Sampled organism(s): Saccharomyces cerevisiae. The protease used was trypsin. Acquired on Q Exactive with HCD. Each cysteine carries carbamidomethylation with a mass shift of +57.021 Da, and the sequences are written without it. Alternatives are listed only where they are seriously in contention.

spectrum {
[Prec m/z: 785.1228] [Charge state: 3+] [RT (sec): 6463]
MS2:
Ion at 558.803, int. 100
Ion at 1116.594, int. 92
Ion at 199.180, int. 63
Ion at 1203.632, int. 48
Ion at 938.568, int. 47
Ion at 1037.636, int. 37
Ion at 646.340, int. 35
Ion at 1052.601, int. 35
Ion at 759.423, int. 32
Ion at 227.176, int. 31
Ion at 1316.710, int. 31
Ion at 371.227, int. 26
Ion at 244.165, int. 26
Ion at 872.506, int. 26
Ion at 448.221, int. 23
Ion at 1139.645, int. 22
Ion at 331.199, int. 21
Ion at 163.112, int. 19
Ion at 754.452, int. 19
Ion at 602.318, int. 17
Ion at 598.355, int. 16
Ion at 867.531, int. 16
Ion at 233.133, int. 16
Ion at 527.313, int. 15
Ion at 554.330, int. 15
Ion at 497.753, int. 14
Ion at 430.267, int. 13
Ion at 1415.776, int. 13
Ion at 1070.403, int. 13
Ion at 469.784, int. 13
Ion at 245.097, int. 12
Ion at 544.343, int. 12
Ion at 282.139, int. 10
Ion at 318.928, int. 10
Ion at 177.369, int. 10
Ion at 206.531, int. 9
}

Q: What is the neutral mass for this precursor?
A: Result 2352.347 Da; calc: (m/z − 1.00728) × 3.

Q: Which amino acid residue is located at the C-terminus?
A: K = lysine.

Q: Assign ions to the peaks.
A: y2 = 244.165; y3 = 331.199; y4 = 430.267; y6 = 646.340; y7 = 759.423; y8 = 872.506; y10 = 1116.594; y10++ = 558.803; y11 = 1203.632; y11++ = 602.318; y12 = 1316.710; y13 = 1415.776; b2 = 227.176; b4 = 371.227; b9 = 754.452; b10 = 867.531; b11 = 938.568; b12 = 1037.636; y10-CH4SO = 1052.601; a2 = 199.180; internal PM(ox) = 245.097

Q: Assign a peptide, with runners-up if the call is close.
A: IISGLGVGGIAVLSPM(ox)LISEVSPK
Certainty: firm
Close rivals: none

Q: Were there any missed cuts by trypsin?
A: No.